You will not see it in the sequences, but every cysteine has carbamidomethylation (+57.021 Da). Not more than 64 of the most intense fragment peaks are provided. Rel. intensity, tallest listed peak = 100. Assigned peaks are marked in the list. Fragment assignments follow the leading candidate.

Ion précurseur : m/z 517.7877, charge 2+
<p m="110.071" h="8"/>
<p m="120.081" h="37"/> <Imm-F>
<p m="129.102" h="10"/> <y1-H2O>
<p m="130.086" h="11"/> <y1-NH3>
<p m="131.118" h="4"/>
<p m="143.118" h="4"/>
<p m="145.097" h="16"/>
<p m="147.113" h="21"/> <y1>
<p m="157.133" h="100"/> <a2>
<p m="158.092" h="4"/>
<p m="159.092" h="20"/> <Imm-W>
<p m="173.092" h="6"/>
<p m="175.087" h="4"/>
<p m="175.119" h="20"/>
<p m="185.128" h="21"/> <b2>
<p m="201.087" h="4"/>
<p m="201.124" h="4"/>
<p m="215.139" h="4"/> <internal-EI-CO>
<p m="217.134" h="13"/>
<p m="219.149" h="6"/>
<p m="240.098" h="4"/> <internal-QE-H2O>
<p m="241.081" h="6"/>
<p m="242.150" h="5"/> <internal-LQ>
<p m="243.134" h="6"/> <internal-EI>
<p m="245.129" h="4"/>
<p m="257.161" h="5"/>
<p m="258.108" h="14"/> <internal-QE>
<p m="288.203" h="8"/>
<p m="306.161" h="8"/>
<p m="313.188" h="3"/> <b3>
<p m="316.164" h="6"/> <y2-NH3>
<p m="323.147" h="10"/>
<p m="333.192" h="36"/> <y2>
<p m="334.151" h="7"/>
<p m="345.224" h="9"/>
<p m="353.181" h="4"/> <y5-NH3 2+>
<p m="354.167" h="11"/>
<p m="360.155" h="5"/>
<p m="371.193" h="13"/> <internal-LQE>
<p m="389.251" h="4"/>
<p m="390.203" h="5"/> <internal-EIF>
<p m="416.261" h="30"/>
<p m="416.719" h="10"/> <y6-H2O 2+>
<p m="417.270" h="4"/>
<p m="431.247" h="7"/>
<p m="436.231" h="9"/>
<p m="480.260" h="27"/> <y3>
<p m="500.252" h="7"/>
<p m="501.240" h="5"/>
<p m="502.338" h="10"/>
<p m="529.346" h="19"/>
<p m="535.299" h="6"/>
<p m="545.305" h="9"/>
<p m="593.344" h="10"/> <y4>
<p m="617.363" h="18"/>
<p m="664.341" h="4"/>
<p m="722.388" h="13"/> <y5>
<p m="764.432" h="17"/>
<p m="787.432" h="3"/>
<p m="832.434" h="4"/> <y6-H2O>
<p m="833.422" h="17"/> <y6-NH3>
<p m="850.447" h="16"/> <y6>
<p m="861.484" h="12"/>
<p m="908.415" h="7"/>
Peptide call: ALQEIFWK (prob. 0.99)
Mass error: +1.1 ppm | Bond coverage: 6 of 7 | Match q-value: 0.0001 | Order taken from the database: A1-L2
Probable co-eluting peptide: GQHLVEEDLLAAVR [z=3] - 175.119 = y1, 323.147 = b3, 345.224 = y3, 416.261 = y4, 436.231 = b4, 529.346 = y5, 535.299 = b5, 664.341 = b6, 908.415 = b8

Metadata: Source organism: Cupriavidus metallidurans CH34. Experimental condition: medium: Tris-buffered mineral salt medium with sodium gluconate. The proteins underwent trypsin digestion. The spectra come from Orbitrap Exploris 480, and fragmentation was by HCD.